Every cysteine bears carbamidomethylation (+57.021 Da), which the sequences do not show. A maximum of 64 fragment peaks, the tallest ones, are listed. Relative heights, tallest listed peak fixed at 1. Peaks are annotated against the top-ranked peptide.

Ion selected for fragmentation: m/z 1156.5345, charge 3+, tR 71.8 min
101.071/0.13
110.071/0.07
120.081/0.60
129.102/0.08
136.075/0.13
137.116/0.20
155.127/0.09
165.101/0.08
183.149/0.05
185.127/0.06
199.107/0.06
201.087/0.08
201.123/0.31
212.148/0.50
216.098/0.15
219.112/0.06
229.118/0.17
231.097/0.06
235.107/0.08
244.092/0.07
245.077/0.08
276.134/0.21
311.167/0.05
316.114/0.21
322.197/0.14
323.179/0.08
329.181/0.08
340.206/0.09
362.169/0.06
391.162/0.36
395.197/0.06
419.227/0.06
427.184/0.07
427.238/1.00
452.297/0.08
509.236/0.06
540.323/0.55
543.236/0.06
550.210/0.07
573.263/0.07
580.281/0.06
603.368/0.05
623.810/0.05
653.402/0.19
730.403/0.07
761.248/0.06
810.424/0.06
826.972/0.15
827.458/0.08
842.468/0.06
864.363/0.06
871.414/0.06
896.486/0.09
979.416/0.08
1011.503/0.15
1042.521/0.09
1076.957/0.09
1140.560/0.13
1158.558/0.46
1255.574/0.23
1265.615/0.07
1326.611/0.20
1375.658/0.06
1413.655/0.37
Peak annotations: 101.071 Q immonium | 120.081 F immonium | 137.116 y1-H2O | 155.127 y1 | 201.087 internal AE | 201.123 internal LS | 212.148 y2 | 216.098 internal SQ | 219.112 internal FA | 229.118 internal DL | 235.107 internal SF | 244.092 internal QD | 245.077 internal ED | 276.134 b2 | 316.114 internal AED | 322.197 y3-H2O | 323.179 y3-NH3 | 329.181 internal ISQ | 340.206 y3 | 391.162 b3 | 419.227 internal LSFA | 427.238 y4 | 540.323 y5 | 573.263 b5-H2O | 653.402 y6 | 864.363 b8 | 896.486 y8 | 1140.560 y10 | 1255.574 y11 | 1326.611 y12 | 1413.655 y13
Peptide call: FQDLSEGSSISQLSFAEDISADEDDQILSQGK[Label:13C(6)15N(2)], very likely, 90%
Chemical formula: C140[13C]6H227N35[15N]2O60; Cleavages seen: 14 of 31; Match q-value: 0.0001; Precursor neutral mass: 3466.582 Da

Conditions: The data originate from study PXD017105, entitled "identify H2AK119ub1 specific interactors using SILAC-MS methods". Sampled organism(s): Homo sapiens. Sample conditions: strain: HEK293T; material: nuclear extract pull-down; extract: mononucleosome pull-down, in-gel digest; bait: H2AK119ub1 mononucleosome and unmodified H2A mononucleosome mixed. Peptides were generated by digestion with trypsin. The instrument was Q Exactive, and the fragmentation method was HCD.